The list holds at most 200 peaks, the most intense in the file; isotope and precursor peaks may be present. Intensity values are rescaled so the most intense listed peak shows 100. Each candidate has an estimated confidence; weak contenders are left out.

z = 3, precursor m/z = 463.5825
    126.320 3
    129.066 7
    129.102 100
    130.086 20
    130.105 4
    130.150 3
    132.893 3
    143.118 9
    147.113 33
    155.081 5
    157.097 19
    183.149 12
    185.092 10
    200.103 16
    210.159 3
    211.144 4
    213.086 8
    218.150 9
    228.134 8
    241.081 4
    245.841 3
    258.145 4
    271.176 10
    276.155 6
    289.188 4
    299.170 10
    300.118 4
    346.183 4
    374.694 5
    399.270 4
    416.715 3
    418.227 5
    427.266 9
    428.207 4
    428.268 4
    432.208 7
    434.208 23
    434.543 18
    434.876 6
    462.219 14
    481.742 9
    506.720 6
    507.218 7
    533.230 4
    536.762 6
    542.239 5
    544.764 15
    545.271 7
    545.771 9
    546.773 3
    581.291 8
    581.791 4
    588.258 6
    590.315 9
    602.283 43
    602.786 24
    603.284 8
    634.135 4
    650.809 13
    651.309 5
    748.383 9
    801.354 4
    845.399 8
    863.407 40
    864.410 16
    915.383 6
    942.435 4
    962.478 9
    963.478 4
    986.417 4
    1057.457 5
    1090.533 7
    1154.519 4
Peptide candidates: {"KVAGAVN[+0.9840]GTKGEEK": "99%"}
Monoisotopic mass: 1387.7307 Da | Precursor error: -3.6 ppm | Bond coverage: 9 of 13 | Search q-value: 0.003 | Protein match: 3'-phosphate/5'-hydroxy nucleic acid ligase (AXG93_93s1330, A0A176WT43) | Residues: 739-752
Ion assignments: 129.102 y1-H2O+ | 863.407 y8+ | 147.113 y1+ | 130.086 y1-NH3+ | 864.410 y8+ isotope | 200.103 internal AGA | 299.170 internal VAGA | 748.383 y7+ | 962.478 y9+ | 427.266 b5+ | 590.315 y5+ | 481.742 y9++ | 845.399 y8-H2O+ | 581.291 y12++ | 228.134 internal VAG | 432.208 y8++ | 1090.533 y11+ | 276.155 y2+ | 536.762 y11-H2O++ | 374.694 y7++ | 581.791 y12++ isotope | 963.478 y9+ isotope | 258.145 y2-H2O+ | 428.268 b5+ isotope | 211.144 b2-NH3+ | 346.183 y6++ | 130.105 y1-H2O+ isotope | 399.270 a5+ | 210.159 b2-H2O+

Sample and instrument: Taxon: Marchantia polymorpha. Protein cleavage by trypsin. Spectra from Orbitrap Exploris 480, fragmentation method HCD.